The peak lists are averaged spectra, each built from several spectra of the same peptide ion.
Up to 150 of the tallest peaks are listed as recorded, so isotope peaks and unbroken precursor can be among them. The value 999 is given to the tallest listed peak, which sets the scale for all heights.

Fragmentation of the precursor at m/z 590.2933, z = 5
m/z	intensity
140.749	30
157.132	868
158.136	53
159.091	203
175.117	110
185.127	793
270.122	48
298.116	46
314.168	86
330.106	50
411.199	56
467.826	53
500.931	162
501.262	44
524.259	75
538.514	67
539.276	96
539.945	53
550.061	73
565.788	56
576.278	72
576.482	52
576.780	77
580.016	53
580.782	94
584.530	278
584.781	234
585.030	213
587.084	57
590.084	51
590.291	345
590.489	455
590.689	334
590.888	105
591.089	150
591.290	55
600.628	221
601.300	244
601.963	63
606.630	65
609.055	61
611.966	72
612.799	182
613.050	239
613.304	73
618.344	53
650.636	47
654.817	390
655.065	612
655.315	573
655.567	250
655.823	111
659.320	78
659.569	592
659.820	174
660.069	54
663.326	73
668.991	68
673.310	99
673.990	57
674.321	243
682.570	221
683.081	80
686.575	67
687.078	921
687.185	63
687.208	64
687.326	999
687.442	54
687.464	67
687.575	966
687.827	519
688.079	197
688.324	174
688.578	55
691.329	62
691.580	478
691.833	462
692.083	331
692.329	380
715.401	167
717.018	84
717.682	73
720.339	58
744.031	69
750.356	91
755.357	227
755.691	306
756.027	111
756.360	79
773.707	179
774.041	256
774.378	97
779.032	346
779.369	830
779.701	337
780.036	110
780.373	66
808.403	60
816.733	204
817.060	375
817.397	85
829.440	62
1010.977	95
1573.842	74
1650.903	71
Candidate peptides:
- ALEW[Oxidation]LADIW[Oxidation]W[Oxidation]DDKKHYNPSLKDR	80%
- ALEWLADIW[Oxidation]W[Oxidation]DDKKH[Oxidation]YNPSLKDR	5%
- ALEW[Oxidation]LADIWW[Oxidation]DDKKH[Oxidation]YNPSLKDR	5%
- ALEW[Oxidation]LADIW[Oxidation]WDDKKH[Oxidation]YNPSLKDR	5%
The fragments leave the site open.
Matched peaks, assuming the first:
  175.117 y1
  618.344 y5
  715.401 y6
  829.440 y7
  500.931 y12(3+)
  808.403 y13(2+)
  539.276 y13(3+)
  606.630 y14(3+)
  673.990 y15(3+)
  773.707 y18(3+)
  185.127 b2
  314.168 b3
  157.132 a2
  590.291 parent(5+)
  159.091 Imm-W
  158.136 a2 M+1
  501.262 y12(3+) M+1
  590.489 parent(5+) M+1
  590.689 parent(5+) M+2
  590.888 parent(5+) M+3
  774.041 y18(3+) M+1
  774.378 y18(3+) M+2

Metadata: The fragmentation method was HCD.